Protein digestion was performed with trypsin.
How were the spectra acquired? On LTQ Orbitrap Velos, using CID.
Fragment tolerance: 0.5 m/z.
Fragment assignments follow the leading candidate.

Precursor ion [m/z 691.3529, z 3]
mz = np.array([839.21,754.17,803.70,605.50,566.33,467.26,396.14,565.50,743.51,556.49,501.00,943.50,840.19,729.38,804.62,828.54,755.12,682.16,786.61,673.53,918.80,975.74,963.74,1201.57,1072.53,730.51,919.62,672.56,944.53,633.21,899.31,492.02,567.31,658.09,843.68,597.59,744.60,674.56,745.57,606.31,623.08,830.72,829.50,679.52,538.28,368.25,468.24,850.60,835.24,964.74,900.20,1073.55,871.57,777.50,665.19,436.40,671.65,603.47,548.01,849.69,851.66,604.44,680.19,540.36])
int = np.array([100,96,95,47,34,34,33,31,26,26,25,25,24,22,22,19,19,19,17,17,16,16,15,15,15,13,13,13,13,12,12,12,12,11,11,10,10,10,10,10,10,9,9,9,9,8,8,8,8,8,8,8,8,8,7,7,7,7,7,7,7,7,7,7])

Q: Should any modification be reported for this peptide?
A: Yes, it carries cyclisation to pyroglutamate on the N-terminus.

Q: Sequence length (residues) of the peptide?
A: Length: 17 residues.

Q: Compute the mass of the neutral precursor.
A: Evaluating 3 × (m/z − 1.00728) gives 2071.037 Da.

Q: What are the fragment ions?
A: 368.25 a3 | 396.14 b3 | 436.40 y7++ | 467.26 b4 | 468.24 b4 isotope | 492.02 y8-H2O++ | 501.00 y8++ | 538.28 a5 | 565.50 y9++ | 566.33 b5 | 567.31 b5 isotope | 605.50 y15+++ | 623.08 y10++ | 672.56 y11++ | 729.38 b6 | 730.51 b6 isotope | 743.51 y6 | 744.60 y6 isotope | 754.17 y12++ | 777.50 b13-H2O++ | 786.61 b13++ | 803.70 y13++ | 828.54 b7 | 829.50 b7 isotope | 839.21 y14++ | 871.57 y7 | 943.50 b8 | 944.53 b8 isotope | 963.74 b16++ | 1072.53 b9 | 1073.55 b9 isotope | 1201.57 b10

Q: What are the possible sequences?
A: (pyro)-QFHAVYVDEEKNQLIQK (0.99)

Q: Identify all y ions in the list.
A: y6, y7, y8, y9, y10, y11, y12, y13, y14 and y15.

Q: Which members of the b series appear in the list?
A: b3, b4, b5, b6, b7, b8, b9, b10, b13 and b16.

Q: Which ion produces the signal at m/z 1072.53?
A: The peak at m/z 1072.53 comes from b9, that is, the first 9 residues (QFHAVYVDE), charge 1+.

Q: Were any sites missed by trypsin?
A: 1 missed: after K11.